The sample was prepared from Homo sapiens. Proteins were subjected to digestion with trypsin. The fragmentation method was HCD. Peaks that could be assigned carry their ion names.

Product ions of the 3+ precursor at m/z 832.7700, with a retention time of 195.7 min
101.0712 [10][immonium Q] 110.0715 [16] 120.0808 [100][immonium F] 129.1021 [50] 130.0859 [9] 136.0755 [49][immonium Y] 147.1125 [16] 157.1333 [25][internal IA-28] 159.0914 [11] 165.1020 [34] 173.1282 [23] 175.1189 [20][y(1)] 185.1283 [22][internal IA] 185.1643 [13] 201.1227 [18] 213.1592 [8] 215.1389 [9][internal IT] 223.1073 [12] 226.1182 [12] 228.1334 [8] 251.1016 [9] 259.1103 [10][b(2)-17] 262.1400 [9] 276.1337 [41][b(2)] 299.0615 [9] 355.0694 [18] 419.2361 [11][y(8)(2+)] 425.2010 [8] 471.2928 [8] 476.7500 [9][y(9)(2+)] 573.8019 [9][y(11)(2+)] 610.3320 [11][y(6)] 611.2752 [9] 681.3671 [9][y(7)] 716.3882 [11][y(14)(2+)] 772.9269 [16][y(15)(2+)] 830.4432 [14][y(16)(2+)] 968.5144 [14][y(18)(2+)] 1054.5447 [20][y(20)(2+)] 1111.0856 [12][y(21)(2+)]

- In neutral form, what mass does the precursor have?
  Neutral mass: 2495.288 Da; formula: (m/z − 1.00728) × 3.

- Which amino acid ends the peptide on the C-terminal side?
  Arginine, symbol R.

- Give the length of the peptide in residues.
  The peptide has 23 residues.

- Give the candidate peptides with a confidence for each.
  FQIGDYLDIAITPPN[+0.9840]RAPPPSGR (confidence 0.99)

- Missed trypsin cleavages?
  The chain stayed uncut after R16, which makes 1.

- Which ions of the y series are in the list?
  y1, y6, y7, y8, y9, y11, y14, y15, y16, y18, y20 and y21.

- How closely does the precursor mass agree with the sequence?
  The mass error is +2.9 ppm, as the calculated m/z is 832.7676.

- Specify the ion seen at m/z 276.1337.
  m/z 276.1337 is assigned as b(2), that is, the first 2 residues (FQ), charge 1+.